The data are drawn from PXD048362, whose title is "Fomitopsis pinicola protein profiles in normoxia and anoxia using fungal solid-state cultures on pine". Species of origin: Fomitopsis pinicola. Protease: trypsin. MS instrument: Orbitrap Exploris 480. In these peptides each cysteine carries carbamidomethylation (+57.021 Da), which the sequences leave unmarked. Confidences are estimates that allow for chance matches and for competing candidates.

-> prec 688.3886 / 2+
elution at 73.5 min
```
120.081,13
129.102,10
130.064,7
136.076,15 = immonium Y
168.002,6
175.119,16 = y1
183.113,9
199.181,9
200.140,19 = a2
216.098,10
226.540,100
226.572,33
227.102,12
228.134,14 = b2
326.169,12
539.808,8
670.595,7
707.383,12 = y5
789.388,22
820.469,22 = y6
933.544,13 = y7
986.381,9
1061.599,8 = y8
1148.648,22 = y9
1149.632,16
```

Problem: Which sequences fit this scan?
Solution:
1) NLSQIIYQQLR [0.99]

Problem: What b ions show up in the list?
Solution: b2.

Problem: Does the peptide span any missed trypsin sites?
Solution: Count: 0.

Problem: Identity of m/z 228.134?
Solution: mz=228.134; ion=b2; description=the first 2 residues (NL), charge 1+

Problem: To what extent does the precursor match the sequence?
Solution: By calculation the m/z is 688.3883, which means an error of +0.5 ppm.